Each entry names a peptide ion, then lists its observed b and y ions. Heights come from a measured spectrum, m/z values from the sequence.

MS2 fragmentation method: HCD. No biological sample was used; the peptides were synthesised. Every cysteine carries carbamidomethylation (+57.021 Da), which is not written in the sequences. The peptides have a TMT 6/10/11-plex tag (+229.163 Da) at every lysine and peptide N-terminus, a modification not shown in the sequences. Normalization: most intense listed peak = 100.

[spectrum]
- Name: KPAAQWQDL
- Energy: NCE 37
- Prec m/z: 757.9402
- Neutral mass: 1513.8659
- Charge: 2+
mz,Abundance,label
132.102,7,y1
247.129,4,y2
375.187,4,y3
413.781,27,b4++
477.810,100,b5++
561.267,2,y4
570.850,32,b6++
587.428,62,b1
634.879,34,b7++
692.393,50,b8++
755.518,9,b3
826.555,15,b4
928.452,6,y8
954.614,25,b5
1140.693,5,b6

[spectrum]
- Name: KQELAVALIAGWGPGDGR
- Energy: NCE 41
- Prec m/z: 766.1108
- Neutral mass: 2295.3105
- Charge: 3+
mz,Abundance,label
175.119,9,y1
232.140,54,y2
251.124,1,y5++
294.218,3,b1++
347.167,2,y3
358.247,4,b2++
404.189,1,y4
422.768,57,b3++
479.310,52,b4++
501.242,9,y5
514.829,100,b5++
558.263,15,y6
564.363,65,b6++
587.428,4,b1
599.882,77,b7++
656.424,15,b8++
712.966,2,b9++
715.487,2,b2
744.342,4,y7
801.364,16,y8
844.529,7,b3
872.401,21,y9
957.613,5,b4
985.485,10,y10
1028.651,6,b5
1098.569,5,y11
1127.719,4,b6
1169.606,6,y12
1198.756,5,b7
1268.675,2,y13
1311.840,2,b8
1339.712,2,y14

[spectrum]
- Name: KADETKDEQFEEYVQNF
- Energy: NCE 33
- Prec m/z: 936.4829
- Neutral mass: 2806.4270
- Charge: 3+
mz,Abundance,label
166.086,31,y1
280.129,24,y2
294.218,5,b1++
387.250,27,b3++
408.188,13,y3
451.771,7,b4++
587.428,16,b1
658.465,4,b2
680.924,9,b6++
738.437,56,b7++
773.492,18,b3
802.959,24,b8++
866.988,29,b9++
902.535,5,b4
940.522,18,b10++
1005.043,36,b11++
1069.565,100,b12++
1151.096,78,b13++
1200.630,33,b14++
1264.660,9,b15++

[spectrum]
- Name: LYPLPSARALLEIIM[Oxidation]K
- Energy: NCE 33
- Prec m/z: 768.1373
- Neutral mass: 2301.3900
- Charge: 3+
mz,Abundance,label
343.254,100,b1
376.276,50,y1
506.318,100,b2
564.342,12,b8++
636.395,12,y3
716.454,38,b4
777.466,50,b12++
834.008,25,b13++
890.550,25,b14++
899.047,62,y14++
980.579,38,y15++

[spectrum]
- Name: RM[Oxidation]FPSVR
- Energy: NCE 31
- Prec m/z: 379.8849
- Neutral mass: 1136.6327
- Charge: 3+
mz,Abundance,label
175.119,51,y1
193.639,34,b1++
229.640,33,y4++
267.157,6,b2++
274.187,9,y2
303.174,1,y5++
340.691,3,b3++
361.219,32,y3
386.271,3,b1
389.218,1,b4++
432.734,13,b5++
458.272,100,y4
482.268,3,b6++
605.341,20,y5
864.460,1,b5

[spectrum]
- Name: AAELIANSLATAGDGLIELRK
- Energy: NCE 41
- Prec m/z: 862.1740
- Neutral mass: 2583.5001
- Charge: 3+
mz,Abundance,label
301.207,24,b1
323.234,12,y3++
372.244,20,b2
376.276,25,y1
387.755,2,y4++
444.297,3,y5++
501.287,80,b3
529.350,57,y7++
532.377,2,y2
586.864,2,y8++
614.371,100,b4
615.374,23,y9++
645.461,16,y3
650.893,4,y10++
701.417,7,y11++
727.455,59,b5
736.935,4,y12++
774.503,5,y4
793.477,2,y13++
798.492,33,b6
836.993,2,y14++
887.588,4,y5
894.015,1,y15++
912.535,12,b7
929.533,3,y16++
986.075,2,y17++
999.567,11,b8
1057.693,25,y7
1112.651,2,b9
1172.720,2,y8
1183.688,2,b10
1229.741,10,y9
1284.736,1,b11
1300.779,7,y10
1401.826,8,y11
1472.863,6,y12
1585.948,1,y13
1672.979,1,y14

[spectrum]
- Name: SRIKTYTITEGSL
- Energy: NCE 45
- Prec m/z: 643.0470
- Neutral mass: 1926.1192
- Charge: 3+
mz,Abundance,label
132.102,100,y1
219.134,51,y2
237.155,4,b2++
276.155,2,y3
317.202,4,b1
472.326,4,b4++
473.303,13,b2
522.850,10,b5++
586.387,4,b3
604.382,30,b6++
654.906,52,b7++
711.448,17,b8++
761.971,7,b9++
826.493,8,b10++
855.004,2,b11++
1308.804,3,b7

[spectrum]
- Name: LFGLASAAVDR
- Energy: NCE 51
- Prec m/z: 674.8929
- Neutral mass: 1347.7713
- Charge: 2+
mz,Abundance,label
175.119,100,y1
266.148,1,y5++
290.146,7,y2
343.254,45,b1
389.214,8,y3
430.235,1,y9++
460.251,7,y4
490.323,19,b2
531.289,5,y5
547.344,58,b3
618.321,5,y6
660.428,41,b4
689.358,4,y7
731.465,23,b5
818.497,15,b6
859.463,4,y9
889.534,2,b7
960.572,1,b8
1006.532,3,y10

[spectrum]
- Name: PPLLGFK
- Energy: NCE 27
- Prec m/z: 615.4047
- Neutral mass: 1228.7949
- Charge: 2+
mz,Abundance,label
327.223,13,b1
376.276,44,y1
537.360,43,b3
580.366,100,y3
650.444,86,b4
693.450,30,y4
707.465,23,b5
806.534,13,y5
854.534,19,b6
903.586,100,y6

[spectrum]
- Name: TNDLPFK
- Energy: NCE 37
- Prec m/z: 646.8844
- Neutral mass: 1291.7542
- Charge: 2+
mz,Abundance,label
331.218,9,b1
376.276,22,y1
445.261,7,b2
523.344,7,y2
560.288,100,b3
620.397,70,y3
673.372,32,b4
733.481,39,y4
770.425,3,b5
848.508,4,y5
917.493,5,b6
962.551,7,y6

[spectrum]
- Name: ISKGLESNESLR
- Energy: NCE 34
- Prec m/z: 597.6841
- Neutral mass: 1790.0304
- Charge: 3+
mz,Abundance,label
175.119,100,y1
288.203,8,y2
343.254,35,b1
375.235,59,y3
394.276,21,b3++
422.786,14,b4++
430.286,6,b2
479.328,35,b5++
504.278,5,y4
543.850,74,b6++
587.366,21,b7++
618.321,4,y5
644.387,38,b8++
681.383,7,y10++
705.353,21,y6
708.909,63,b9++
724.899,49,y11++
752.425,57,b10++
808.967,29,b11++
834.395,8,y7
1004.501,8,y9

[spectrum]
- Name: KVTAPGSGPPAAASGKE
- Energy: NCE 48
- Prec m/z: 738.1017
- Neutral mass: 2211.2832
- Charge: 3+
mz,Abundance,label
148.060,8,y1
294.218,37,b1++
343.752,30,b2++
394.276,85,b3++
429.794,62,b4++
478.321,9,b5++
505.318,22,y2
506.831,45,b6++
550.347,53,b7++
562.340,37,y3
578.858,61,b8++
587.428,100,b1
627.385,8,b9++
649.372,56,y4
686.497,37,b2
720.409,44,y5
787.544,44,b3
791.446,37,y6
858.581,38,b4
862.483,23,y7
959.536,28,y8
1012.656,4,b6
1056.589,6,y9
1099.688,12,b7
1156.709,11,b8

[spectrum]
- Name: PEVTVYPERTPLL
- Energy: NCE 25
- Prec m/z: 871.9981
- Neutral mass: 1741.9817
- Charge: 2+
mz,Abundance,label
342.239,48,y3
443.286,14,y4
456.266,100,b2
555.334,86,b3
599.388,49,y5
650.859,74,b9++
656.382,48,b4
701.382,95,b10++
728.430,5,y6
749.909,5,b11++
755.450,85,b5
806.451,76,b12++
825.483,83,y7
918.513,100,b6
988.546,50,y8
1087.615,18,y9
1144.609,27,b8
1188.662,41,y10
1287.731,32,y11